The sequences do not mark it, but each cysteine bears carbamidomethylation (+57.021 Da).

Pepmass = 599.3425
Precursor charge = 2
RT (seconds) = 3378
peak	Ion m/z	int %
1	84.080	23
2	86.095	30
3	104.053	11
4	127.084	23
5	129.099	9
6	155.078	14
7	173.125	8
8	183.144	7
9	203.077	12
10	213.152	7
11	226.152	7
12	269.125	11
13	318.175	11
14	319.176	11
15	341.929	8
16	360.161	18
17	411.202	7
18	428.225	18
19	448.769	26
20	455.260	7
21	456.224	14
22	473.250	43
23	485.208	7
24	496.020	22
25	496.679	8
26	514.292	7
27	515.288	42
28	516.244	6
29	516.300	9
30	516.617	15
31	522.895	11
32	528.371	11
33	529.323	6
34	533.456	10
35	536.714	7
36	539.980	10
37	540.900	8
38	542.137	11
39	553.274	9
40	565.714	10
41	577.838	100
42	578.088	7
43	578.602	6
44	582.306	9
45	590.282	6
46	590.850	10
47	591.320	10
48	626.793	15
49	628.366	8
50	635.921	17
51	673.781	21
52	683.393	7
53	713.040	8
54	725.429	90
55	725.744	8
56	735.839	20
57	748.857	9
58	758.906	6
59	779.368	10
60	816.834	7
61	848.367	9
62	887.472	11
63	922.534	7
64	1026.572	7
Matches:
#1 LGMK[+43.0058]PIPGVSR (confidence 90%)
Mods: carbamylation on K4 | Molecular formula: C52H92N16O14S | Theoretical neutral mass: 1196.6700 Da | Mass error: +0.4 ppm | Share of listed intensity explained: 30% | Cleavages seen: 5 of 10 | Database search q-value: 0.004 | Protein: Nascent polypeptide-associated complex subunit alpha-like protein (L484_002489, W9S3Y1) | Position in protein: 75-85
Annotation: immonium L/I 86.095 | immonium M 104.053 | y8 2+ 448.769 | b4-NH3 456.224 | b4 473.250 | y9 2+ 514.292 | y5 515.288 | b5-NH3 553.274 | y6 628.366 | b6 683.393 | y7 725.429

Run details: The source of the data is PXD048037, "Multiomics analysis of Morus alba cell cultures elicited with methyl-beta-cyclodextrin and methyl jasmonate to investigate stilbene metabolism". The sample comes from Morus alba. Experimental condition: material: suspension culture cells; extract: total protein, phenol extraction, tryptic digest. The proteins underwent trypsin digestion. The measurements used 6550 iFunnel Q-TOF LC/MS as the mass spectrometer and CID for fragmentation.